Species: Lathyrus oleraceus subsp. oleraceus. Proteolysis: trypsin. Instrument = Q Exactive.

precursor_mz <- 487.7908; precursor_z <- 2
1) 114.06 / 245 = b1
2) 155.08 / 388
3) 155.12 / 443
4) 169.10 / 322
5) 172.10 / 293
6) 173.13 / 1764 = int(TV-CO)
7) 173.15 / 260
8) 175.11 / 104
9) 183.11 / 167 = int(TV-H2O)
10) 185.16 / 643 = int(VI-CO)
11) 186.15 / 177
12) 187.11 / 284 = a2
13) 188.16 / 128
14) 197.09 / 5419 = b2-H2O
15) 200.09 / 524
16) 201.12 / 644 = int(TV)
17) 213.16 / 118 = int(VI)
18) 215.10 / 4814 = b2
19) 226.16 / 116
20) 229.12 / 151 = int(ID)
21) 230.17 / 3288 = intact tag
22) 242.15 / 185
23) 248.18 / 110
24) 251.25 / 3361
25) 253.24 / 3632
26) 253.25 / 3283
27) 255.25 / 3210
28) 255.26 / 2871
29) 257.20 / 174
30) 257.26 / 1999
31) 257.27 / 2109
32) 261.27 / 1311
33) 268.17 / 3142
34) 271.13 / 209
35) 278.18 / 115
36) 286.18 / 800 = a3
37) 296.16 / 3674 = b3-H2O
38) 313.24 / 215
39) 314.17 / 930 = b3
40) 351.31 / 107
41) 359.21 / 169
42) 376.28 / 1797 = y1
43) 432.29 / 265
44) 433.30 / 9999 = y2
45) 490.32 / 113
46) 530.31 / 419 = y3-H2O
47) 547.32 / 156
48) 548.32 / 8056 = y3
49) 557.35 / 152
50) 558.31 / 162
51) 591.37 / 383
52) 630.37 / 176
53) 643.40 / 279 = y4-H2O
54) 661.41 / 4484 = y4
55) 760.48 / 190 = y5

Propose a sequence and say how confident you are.
(+42.01)-ATVIDGK(+229.16)
Estimated confidence: 99%

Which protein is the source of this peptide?
5,10-methylenetetrahydrofolate dehydrogenase-5,10-methenyltetrahydrofolate cyclohydrolase (Q9ZTV0, Pisum sativum), residues 2 to 8; it is shared, with other genes numbering 1.

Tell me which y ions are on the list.
y1, y2, y3, y4 and y5.